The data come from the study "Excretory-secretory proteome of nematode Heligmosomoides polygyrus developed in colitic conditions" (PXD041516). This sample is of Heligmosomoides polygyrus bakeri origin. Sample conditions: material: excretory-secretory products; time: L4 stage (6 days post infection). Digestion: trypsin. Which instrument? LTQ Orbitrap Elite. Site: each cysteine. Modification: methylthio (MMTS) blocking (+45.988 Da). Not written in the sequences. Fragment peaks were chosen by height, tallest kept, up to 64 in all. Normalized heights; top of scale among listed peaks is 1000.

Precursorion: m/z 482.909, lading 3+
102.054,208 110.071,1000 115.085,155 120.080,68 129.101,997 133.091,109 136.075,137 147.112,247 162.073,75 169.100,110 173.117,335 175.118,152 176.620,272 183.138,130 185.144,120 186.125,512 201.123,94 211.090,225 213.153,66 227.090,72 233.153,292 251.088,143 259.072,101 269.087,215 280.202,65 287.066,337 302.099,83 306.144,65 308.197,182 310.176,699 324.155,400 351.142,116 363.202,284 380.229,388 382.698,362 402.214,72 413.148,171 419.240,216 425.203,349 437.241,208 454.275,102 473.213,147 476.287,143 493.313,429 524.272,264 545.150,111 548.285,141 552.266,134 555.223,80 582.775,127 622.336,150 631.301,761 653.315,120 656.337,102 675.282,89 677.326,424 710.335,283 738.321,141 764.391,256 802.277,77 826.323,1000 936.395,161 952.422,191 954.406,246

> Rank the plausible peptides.
GKPPIEN[+0.9840]GEVDYK
How sure: 0.95

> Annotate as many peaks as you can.
y1 at 147.112; y2 at 310.176; y3 at 425.203; y4 at 524.272; y5 at 653.315; y6 at 710.335; y8 at 954.406; y10++ at 582.775; y11++ at 631.301; b2 at 186.125; b4 at 380.229; b5 at 493.313; y1-H2O at 129.101; y8-H2O at 936.395; b2-NH3 at 169.100; b4-NH3 at 363.202; b5-NH3 at 476.287; int. EN[+0.9840]G at 302.099; int. PPI at 308.197; int. PPIE at 437.241; int. PPIEN[+0.9840] at 552.266; E immonium at 102.054; Y immonium at 136.075

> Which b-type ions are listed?
b2, b4 and b5.